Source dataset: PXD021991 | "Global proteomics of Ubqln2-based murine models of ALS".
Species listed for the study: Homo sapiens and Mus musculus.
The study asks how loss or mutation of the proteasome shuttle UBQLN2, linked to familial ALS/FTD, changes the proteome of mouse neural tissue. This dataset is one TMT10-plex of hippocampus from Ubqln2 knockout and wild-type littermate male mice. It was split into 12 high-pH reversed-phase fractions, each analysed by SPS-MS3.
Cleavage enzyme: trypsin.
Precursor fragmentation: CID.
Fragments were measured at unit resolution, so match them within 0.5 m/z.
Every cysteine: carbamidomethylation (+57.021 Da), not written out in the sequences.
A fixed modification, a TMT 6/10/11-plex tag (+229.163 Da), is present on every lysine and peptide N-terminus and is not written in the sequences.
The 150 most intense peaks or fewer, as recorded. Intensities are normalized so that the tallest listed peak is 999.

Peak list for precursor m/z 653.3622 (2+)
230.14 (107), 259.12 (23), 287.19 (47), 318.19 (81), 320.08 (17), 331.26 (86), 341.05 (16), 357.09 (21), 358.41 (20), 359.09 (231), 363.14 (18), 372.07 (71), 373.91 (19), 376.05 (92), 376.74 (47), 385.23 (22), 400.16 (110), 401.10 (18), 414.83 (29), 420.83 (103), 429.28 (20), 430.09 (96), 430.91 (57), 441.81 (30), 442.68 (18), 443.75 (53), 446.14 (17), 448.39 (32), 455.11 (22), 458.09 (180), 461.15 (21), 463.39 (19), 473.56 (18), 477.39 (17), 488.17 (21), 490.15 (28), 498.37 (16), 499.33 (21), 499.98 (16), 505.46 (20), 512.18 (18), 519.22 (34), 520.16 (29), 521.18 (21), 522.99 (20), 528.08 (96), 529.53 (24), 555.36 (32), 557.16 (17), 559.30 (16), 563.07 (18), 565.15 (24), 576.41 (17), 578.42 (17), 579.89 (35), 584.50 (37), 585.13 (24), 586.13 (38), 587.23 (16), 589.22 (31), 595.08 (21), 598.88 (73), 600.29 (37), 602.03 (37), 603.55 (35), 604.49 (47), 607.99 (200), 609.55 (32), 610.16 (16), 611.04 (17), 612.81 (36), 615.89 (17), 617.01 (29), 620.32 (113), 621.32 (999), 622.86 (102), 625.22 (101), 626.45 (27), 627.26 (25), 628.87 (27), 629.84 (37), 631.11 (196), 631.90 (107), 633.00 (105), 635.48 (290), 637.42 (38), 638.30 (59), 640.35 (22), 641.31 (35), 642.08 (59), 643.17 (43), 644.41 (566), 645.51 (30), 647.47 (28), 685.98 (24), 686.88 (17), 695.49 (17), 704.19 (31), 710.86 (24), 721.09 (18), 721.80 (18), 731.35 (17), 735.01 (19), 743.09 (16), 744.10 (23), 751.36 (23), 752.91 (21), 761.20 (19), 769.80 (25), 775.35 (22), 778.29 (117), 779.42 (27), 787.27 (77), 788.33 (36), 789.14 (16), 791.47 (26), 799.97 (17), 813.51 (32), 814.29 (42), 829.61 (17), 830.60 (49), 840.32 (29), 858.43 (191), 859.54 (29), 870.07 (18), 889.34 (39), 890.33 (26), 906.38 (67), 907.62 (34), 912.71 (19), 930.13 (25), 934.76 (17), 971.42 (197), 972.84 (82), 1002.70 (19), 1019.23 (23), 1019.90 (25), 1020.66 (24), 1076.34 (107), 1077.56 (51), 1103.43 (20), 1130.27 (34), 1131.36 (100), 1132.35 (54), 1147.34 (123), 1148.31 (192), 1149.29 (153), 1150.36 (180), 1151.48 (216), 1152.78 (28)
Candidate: GLQGTTALCR [almost certain, 99%]
PTMs: only the fixed ones
Elemental formula: C51[13C]4H97N16[15N]O17S
Calculated mass: 1304.7074 Da
Bond coverage: 8 of 9
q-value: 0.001
Order not shown by the fragments: G4-T5
Matched peaks: 259.12 a1 | 287.19 b1 | 400.16 b2 | 401.10 b2 iso1 | 430.09 y3-H2O | 519.22 y4 | 620.32 y5 | 644.41 prec-H2O 2+ | 778.29 y7 | 779.42 y7 iso1 | 787.27 b6 | 788.33 b6 iso1 | 858.43 b7 | 859.54 b7 iso1 | 889.34 y8-NH3 | 890.33 y8-NH3 iso1 | 906.38 y8 | 971.42 b8 | 1131.36 b9 | 1132.35 b9 iso1